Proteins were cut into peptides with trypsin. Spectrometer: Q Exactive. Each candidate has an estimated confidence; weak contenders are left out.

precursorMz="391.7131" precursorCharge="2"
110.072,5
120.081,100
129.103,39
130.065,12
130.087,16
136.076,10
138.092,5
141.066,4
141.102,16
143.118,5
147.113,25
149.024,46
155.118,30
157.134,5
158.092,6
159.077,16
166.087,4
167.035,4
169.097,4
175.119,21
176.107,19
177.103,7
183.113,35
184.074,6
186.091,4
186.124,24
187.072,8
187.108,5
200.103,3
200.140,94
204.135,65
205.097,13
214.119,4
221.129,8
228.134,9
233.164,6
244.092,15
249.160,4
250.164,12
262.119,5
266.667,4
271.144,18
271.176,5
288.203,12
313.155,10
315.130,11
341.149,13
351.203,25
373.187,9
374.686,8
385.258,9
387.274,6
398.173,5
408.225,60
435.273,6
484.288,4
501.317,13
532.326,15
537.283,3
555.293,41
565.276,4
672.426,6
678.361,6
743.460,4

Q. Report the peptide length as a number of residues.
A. The peptide has 7 residues.

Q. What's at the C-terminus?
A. Lysine, i.e. K.

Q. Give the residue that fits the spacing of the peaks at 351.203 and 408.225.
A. A residue mass of 57.021, that of glycine (G), matches the observed gap of 57.022.

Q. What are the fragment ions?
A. immonium F = 120.081; a2 = 200.140; y2 = 204.135; y4 = 408.225; y5 = 555.293; y1-H2O = 129.103; y3 = 351.203; y1 = 147.113; y2-H2O = 186.124; y1-NH3 = 130.087; int. FG = 205.097; b2 = 228.134; int. FG-CO = 177.103; y2-NH3 = 187.108; int. GFG = 262.119

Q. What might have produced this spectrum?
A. NLFGFGK
Confidence in the match: confident
Alternatives: none in contention